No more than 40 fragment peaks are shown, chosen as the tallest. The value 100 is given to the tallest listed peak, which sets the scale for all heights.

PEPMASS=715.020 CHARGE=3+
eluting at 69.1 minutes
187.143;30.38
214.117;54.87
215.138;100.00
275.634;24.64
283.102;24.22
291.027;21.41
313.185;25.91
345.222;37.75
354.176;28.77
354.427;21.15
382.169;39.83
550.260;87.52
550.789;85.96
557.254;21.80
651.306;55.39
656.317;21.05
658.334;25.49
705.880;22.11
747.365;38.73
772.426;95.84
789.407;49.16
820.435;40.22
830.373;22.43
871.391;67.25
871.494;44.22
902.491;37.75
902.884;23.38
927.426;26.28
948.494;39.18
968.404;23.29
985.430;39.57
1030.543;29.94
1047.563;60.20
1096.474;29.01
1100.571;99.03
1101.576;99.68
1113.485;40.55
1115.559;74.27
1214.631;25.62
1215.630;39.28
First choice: (+57.02)-LIKDDFLQQNGYTPYDR
Confidence: 10%
Other possibilities: LIK(+57.02)DDFLQQNGYTPYDR, probability 5%; LIKDD(+57.02)FLQQNGYTPYDR, probability 5%; LIKD(+57.02)DFLQQNGYTPYDR, probability 5%
The peaks do not settle the modification site.
Ion assignments, assuming the first:
275.634 → y_4²⁺
550.260 → y_4
557.254 → y_9²⁺
651.306 → y_5
789.407 → b_6
871.391 → y_7
902.491 → b_7
968.404 → y_8-NH3
985.430 → y_8
1030.543 → b_8
1096.474 → y_9-NH3
1113.485 → y_9

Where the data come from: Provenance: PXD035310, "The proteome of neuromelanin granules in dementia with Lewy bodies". The sample under study is from Homo sapiens. The enzyme used for digestion was trypsin. Peptides were fragmented with HCD and the spectra were recorded on Orbitrap Fusion Lumos.